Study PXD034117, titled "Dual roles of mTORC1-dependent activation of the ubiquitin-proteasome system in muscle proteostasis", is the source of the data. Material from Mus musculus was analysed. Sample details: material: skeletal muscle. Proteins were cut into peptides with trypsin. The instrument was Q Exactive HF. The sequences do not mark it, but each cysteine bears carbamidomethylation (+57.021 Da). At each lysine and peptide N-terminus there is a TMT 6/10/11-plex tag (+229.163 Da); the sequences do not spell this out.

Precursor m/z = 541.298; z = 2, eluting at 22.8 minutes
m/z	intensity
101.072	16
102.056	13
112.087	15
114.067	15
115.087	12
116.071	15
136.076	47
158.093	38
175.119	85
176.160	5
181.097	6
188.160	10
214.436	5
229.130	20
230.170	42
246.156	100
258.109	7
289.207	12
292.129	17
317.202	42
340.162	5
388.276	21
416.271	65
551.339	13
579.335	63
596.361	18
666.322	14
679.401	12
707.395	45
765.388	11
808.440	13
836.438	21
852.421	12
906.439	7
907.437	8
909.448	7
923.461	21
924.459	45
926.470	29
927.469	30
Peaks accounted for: [(246.156, "y2"), (175.119, "y1"), (416.271, "b2"), (579.335, "b3"), (136.076, "immonium Y"), (707.395, "b4"), (230.170, "cleaved tag"), (317.202, "b1"), (158.093, "y1-NH3"), (388.276, "a2"), (836.438, "b5"), (229.130, "y2-NH3"), (292.129, "int(YQ)"), (101.072, "immonium Q"), (112.087, "immonium R-NH3"), (666.322, "y5"), (102.056, "immonium E"), (808.440, "a5"), (551.339, "a3"), (679.401, "a4"), (289.207, "a1"), (765.388, "y6"), (258.109, "int(QE)")]
Suggested sequence: SVYQEAR (confident)
Elemental formula: C44[13C]4H77N12[15N]O15
Calculated mass: 1080.5767 Da
Cleavages seen: 6 of 6
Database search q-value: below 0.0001
Measured neutral mass: 1080.581 Da
Order not shown by the fragments: none